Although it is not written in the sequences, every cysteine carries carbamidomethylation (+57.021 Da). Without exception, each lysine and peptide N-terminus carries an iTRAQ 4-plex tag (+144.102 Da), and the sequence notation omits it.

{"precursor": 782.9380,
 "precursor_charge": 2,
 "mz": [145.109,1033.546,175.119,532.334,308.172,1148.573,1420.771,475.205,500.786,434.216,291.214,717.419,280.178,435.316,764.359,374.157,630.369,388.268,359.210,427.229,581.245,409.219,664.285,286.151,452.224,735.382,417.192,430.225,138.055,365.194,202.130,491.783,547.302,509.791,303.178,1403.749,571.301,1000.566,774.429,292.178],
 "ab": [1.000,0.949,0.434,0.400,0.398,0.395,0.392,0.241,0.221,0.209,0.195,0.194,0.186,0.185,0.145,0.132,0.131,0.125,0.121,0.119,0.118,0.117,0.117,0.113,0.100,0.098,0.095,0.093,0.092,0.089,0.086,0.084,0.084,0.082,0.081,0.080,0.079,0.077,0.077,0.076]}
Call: KN(deam)GQISTLMQR, 0.99
PTMs: deamidation on N2
Precursor mass error: -2.0 ppm
Intensity explained: 56%
Source protein: Dynein regulatory complex subunit 4 (Gas8, Q60779)
Observed mass: 1563.861 Da
Residues whose order the peaks leave open: G3-Q4, S6-T7
What each peak is: 175.12 -> y1, 303.18 -> y2, 434.22 -> y3, 547.30 -> y4, 735.38 -> y6, 1033.55 -> y9, 1148.57 -> y10, 532.33 -> b2, 717.42 -> b4, 509.79 -> b7 2+, 286.15 -> y2-NH3, 417.19 -> y3-NH3, 1000.57 -> b7-H2O, 500.79 -> b7-H2O 2+, 774.43 -> precursor-NH3 2+, 145.11 -> whole tag

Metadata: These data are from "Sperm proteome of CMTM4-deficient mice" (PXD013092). Organism(s): Mus musculus. Experimental condition: material: sperm; itraq mix: Cmtm4 knockout and wild type. The protease used was trypsin. Source instrument: Q Exactive.